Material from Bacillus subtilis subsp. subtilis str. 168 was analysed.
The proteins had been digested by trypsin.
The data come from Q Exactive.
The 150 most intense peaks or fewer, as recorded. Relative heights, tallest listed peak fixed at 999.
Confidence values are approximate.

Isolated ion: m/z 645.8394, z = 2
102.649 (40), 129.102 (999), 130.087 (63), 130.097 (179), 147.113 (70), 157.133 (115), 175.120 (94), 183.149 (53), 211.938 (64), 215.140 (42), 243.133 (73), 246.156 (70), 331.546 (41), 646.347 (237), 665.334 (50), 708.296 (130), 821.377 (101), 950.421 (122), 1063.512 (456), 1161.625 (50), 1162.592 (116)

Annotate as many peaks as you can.
  175.120 y1
  246.156 y2
  708.296 y6
  821.377 y7
  950.421 y8
  1063.512 y9
  1162.592 y10

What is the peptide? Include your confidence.
#1 KVIELSMDEAR [0.99]

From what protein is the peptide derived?
Negative regulator of genetic competence ClpC/MecB (clpC, P37571), residues 86 to 96.

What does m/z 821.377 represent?
That's y7 at m/z 821.377, in other words the last 7 residues (LSMDEAR), charge 1+.

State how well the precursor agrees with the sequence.
The m/z calculates to 645.8397, so the error is -0.5 ppm.

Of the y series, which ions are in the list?
y1, y2, y6, y7, y8, y9 and y10.